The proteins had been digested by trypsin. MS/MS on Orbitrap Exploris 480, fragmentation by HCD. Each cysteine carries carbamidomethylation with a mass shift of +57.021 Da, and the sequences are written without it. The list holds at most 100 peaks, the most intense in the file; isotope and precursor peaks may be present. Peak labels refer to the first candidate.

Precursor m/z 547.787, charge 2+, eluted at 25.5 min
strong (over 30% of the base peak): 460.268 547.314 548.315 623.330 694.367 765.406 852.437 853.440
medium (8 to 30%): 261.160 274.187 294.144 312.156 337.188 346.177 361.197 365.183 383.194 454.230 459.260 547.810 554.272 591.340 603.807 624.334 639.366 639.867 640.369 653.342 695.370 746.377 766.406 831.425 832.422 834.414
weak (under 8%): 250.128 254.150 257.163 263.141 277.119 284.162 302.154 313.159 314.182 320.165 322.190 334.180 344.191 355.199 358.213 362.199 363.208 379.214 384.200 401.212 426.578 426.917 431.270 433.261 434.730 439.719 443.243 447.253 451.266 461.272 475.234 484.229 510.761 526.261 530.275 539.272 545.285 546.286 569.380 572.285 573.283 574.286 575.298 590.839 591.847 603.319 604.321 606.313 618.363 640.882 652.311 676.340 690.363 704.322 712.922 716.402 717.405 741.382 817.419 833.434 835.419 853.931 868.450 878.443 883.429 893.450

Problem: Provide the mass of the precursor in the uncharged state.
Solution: The value is 1093.559 Da, the product of (m/z − 1.00728) and 2.

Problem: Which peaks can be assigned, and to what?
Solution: 274.187 = y2 | 460.268 = y3 | 623.330 = y4 | 694.367 = y5 | 765.406 = y6 | 852.437 = y7 | 257.163 = y2-NH3 | 443.243 = y3-NH3 | 312.156 = b3-H2O | 383.194 = b4-H2O | 454.230 = b5-H2O | 539.272 = precursor-NH3^2 | 313.159 = b3-H2O iso1 | 384.200 = b4-H2O iso1 | 461.272 = y3 iso1 | 624.334 = y4 iso1 | 695.370 = y5 iso1 | 766.406 = y6 iso1 | 853.440 = y7 iso1

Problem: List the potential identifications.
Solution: ELSAAYWVR (99%)

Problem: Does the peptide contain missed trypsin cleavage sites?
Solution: None present.

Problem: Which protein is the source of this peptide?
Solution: Polyketide synthase type I (MXAN_4526, Q1D3S9), residues 800 to 808.

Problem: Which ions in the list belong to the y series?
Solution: y2, y3, y4, y5, y6 and y7.

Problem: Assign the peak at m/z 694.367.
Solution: m/z 694.367 is identified as y5, representing the last 5 residues (AYWVR), charge 1+.